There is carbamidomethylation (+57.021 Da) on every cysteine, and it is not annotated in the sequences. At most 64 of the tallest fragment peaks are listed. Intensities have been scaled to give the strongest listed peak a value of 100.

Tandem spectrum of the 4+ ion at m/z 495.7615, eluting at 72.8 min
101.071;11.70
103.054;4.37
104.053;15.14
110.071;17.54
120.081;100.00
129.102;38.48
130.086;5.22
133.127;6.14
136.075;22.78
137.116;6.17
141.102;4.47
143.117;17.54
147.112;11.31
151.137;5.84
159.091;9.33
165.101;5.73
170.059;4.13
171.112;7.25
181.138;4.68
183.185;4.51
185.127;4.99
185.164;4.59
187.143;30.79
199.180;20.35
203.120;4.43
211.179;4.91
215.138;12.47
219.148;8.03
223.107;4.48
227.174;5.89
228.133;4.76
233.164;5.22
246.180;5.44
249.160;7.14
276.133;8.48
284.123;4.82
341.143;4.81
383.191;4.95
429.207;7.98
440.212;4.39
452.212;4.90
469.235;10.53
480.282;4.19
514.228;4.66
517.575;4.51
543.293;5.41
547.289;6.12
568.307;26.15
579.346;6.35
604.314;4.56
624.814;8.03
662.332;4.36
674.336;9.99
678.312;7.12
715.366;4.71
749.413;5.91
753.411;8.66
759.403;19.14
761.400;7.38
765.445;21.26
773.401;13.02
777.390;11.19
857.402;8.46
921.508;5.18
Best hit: KPDQVFQSYKPGEVMVK, fairly high, 90%
Mass error: -0.9 ppm
Share of listed intensity explained: 47%
Observed mass: 1979.017 Da
Order not fixed by the main ion series: K1-D3, Q7-K10, P11-M15
Interpreted peaks: 101.071 [Q immonium]; 104.053 [M immonium]; 120.081 [F immonium]; 129.102 [y1-H2O]; 130.086 [y1-NH3]; 136.075 [Y immonium]; 147.112 [y1]; 246.180 [y2]; 284.123 [internal PGE]; 341.143 [internal PDQ]; 383.191 [internal PGEV]; 440.212 [internal PDQV]; 452.212 [b4-NH3]; 469.235 [b4]; 514.228 [internal PGEVM]; 547.289 [y14+++]; 568.307 [b5]; 624.814 [y11-NH3++]; 715.366 [b6]; 759.403 [y7]

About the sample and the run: Taxonomy: Homo sapiens. Conditions of this sample: material: cultured cells; method: SILAC triplex (light, medium, heavy), Q Exactive HCD DDA; mixed cell types: embryonic stem cells, embryonic stem cell-derived MSC, bone marrow-derived MSC; extract: cytosolic protein fraction; fraction: 12. The digest was prepared with trypsin. Dissociation method: HCD.